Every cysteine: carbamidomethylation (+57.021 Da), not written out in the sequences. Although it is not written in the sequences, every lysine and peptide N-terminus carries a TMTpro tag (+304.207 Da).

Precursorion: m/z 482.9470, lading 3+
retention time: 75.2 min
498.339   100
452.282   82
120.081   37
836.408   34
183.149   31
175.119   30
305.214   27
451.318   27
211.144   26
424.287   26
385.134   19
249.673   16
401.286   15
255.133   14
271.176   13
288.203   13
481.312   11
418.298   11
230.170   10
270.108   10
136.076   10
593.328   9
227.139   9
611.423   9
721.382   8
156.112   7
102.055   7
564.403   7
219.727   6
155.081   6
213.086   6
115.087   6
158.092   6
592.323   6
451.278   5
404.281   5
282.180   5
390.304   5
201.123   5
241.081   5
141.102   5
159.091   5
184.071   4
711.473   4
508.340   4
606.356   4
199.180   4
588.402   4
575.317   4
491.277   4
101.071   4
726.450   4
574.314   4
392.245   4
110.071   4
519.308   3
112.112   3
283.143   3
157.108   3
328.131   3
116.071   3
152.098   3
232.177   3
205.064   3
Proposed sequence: FPGDDIPIIR
ID confidence: 99%
Mods: only the fixed ones
Molecular formula: C61[13C]7H108N14[15N]2O18
Calculated mass: 1445.8203 Da
Intensity explained: 69%
Order taken from the database: P2-G3
Matched peaks:
120.08 imm(F)
155.08 PG internal
157.11 y1-H2O
158.09 y1-NH3
175.12 y1
183.15 IP-CO internal
211.14 IP internal
249.67 y4^2
270.11 PGD internal
271.18 y2-NH3
288.20 y2
305.21 whole tag
385.13 PGDD internal
401.29 y3
424.29 a1
452.28 b1
481.31 y4-NH3
498.34 y4
606.36 b3
611.42 y5
721.38 b4
726.45 y6
836.41 b5

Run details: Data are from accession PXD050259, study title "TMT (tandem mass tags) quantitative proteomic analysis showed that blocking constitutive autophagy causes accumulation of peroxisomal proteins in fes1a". The biological source of the sample is Arabidopsis thaliana. Sample conditions: material: seedlings; medium: MS solid medium. The digestion used trypsin. Acquisition details: instrument Q Exactive HF, fragmentation HCD.